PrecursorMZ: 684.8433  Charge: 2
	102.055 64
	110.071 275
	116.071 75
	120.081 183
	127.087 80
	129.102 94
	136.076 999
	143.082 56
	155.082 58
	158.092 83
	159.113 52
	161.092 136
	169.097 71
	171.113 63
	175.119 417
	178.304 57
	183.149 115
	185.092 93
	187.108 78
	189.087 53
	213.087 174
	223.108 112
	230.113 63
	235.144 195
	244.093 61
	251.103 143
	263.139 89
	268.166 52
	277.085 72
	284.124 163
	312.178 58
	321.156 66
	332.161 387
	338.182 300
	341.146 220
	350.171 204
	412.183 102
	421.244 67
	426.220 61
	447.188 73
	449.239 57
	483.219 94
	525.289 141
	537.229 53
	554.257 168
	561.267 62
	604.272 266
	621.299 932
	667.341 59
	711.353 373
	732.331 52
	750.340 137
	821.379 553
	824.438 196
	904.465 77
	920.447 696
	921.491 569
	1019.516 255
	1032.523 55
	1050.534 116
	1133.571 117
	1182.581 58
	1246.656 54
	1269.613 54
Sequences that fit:
1) VSYVVAEPGEYR: near certain
Mass error: -0.1 ppm | Matched intensity: 62% | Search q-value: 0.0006 | Observed mass: 1367.672 Da | Specificity: one end was not made by the enzyme | Stretches of unproven order: P8-E10
Peak identities: 102.06 E immonium, 127.09 int(PG-CO), 136.08 Y immonium, 155.08 int(PG), 158.09 y1-NH3, 159.11 a2, 169.10 b2-H2O, 171.11 int(VA), 175.12 y1, 187.11 b2, 223.11 int(SY-CO), 235.14 int(YV-CO), 251.10 int(SY), 263.14 int(YV), 284.12 int(EPG), 321.16 y2-NH3, 332.16 b3-H2O, 338.18 y2, 350.17 b3, 421.24 a4, 447.19 int(PGEY), 449.24 b4, 604.27 y5-NH3, 621.30 y5, 732.33 y6-H2O, 750.34 y6, 821.38 y7, 920.45 y8, 1019.52 y9, 1182.58 y10, 1269.61 y11

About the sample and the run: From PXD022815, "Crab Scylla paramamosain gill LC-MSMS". The material is from Scylla paramamosain. Digestion of the proteins employed trypsin. Mass spectrometer: Orbitrap Fusion Lumos. Fragmentation method: HCD.